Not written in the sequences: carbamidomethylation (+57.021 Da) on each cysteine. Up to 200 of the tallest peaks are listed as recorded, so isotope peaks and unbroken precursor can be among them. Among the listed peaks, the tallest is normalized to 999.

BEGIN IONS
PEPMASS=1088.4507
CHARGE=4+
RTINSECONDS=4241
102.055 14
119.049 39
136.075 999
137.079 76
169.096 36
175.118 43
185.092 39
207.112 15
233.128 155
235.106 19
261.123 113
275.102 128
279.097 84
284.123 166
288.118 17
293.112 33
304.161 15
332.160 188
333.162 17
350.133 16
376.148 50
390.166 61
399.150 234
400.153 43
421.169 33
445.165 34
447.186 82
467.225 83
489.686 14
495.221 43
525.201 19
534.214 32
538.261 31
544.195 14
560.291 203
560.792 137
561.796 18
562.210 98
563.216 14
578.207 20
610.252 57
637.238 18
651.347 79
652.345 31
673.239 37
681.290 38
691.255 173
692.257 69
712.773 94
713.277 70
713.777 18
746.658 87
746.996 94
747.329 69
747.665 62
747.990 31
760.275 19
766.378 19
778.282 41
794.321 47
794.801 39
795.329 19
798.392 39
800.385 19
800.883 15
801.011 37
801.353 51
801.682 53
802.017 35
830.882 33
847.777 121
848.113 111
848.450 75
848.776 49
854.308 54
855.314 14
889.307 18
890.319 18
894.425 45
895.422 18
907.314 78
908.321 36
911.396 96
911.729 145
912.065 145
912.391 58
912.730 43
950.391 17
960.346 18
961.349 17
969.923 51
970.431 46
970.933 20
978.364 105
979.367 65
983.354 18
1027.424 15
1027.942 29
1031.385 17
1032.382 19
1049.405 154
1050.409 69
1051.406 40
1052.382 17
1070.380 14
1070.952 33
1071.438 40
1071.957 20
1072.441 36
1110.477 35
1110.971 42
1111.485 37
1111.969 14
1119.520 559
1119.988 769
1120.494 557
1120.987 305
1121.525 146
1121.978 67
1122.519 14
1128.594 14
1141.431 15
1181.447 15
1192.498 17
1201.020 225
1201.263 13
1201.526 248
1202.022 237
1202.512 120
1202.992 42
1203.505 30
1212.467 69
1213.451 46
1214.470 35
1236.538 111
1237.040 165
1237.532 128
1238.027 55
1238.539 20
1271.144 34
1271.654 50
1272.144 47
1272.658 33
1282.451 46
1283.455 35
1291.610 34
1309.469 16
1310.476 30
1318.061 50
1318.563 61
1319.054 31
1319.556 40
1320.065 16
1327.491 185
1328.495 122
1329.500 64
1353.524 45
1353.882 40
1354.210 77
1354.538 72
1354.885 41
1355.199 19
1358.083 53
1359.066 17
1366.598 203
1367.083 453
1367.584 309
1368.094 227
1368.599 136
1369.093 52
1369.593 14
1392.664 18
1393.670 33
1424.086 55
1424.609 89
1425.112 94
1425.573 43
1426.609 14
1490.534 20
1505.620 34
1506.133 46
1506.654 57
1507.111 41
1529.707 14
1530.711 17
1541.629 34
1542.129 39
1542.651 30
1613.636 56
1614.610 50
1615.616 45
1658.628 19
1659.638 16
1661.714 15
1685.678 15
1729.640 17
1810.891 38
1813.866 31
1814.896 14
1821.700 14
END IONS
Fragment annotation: 175.118 is y1 +R, 304.161 is y2 +E, 467.225 is y3 +Y, 538.261 is y4 +A, 651.347 is y5 +L, 766.378 is y6 +D, 894.425 is y7 +Q, 560.291 is y9++ +PK, 1291.610 is y11 +GD, 1392.664 is y12 +T, 1529.707 is y13 +H, 830.882 is y14++ +M, 969.923 is y16++ +YD, 1027.424 is y17++ +D, 1070.952 is y18++ +S, 746.658 is y19+++ +P, 1201.020 is y20++ +Y, 801.011 is y20+++, 1236.538 is y21++ +A, 1318.061 is y22++ +Y, 1366.598 is y23++ +P, 911.396 is y23+++, 1424.086 is y24++ +D, 1505.620 is y25++ +Y, 293.112 is b2 +(ac)-SY, 390.166 is b3 +P, 691.255 is b6 +ADD, 854.308 is b7 +Y, 983.354 is b8 +E, 1070.380 is b9 +S, 261.123 is y4-NH3++, 1110.477 is y19-H2O++, 1192.498 is y20-NH3++, 1358.083 is y23-NH3++, 275.102 is b2-H2O, 673.239 is b6-H2O, 1052.382 is b9-H2O, 102.055 is a1, 284.123 is internal PAD, 288.118 is internal SEA, 332.160 is internal YPA, 350.133 is internal AYD, 376.148 is internal YDP, 399.150 is internal PADD, 421.169 is internal AAYD, 447.186 is internal YPAD, 495.221 is internal PYAY, 562.210 is internal PADDY, 578.207 is internal PSDYD, 136.075 is imm. Y, 137.079 is imm. Y iso1, 333.162 is internal YPA iso1, 400.153 is internal PADD iso1, 560.792 is y9++ iso1, 563.216 is internal PADDY iso1, 652.345 is y5 iso1, 692.257 is b6 iso1, 746.996 is y19+++ iso1, 747.329 is y19+++ iso2, 747.665 is y19+++ iso3, 801.353 is y20+++ iso1, 801.682 is y20+++ iso2, 802.017 is y20+++ iso3, 855.314 is b7 iso1, 895.422 is y7 iso1, 911.729 is y23+++ iso1, 912.065 is y23+++ iso2, 970.431 is y16++ iso1, 970.933 is y16++ iso2, 1110.971 is y19-H2O++ iso1, 1201.526 is y20++ iso1, 1202.022 is y20++ iso2, 1237.040 is y21++ iso1, 1237.532 is y21++ iso2, 1238.027 is y21++ iso3, 1318.563 is y22++ iso1, 1319.054 is y22++ iso2, 1319.556 is y22++ iso3, 1506.133 is y25++ iso1, 1530.711 is y13 iso1
Proposed sequence: (ac)-SYPADDYESEAAYDPYAYPSDYDMHTGDPKQDLAYER [99%]
PTMs: acetylation on the N-terminus
Chemical formula: C192H260N44O71S
Calculated mass: 4349.7808 Da
Precursor mass error: -1.6 ppm
Intensity explained: 44%
Backbone bonds with an ion: 28 of 36
Species: Homo sapiens

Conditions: The sample material stems from Homo sapiens. Sample conditions: extract: whole proteome; method: triplex SILAC (light/medium/heavy), basic reversed-phase fractionation, Q Exactive; silac mix: light lenalidomide 1 uM, medium lenalidomide 10 uM, heavy DMSO; fraction: 14. Proteins were digested with trypsin. MS/MS fragmentation: HCD.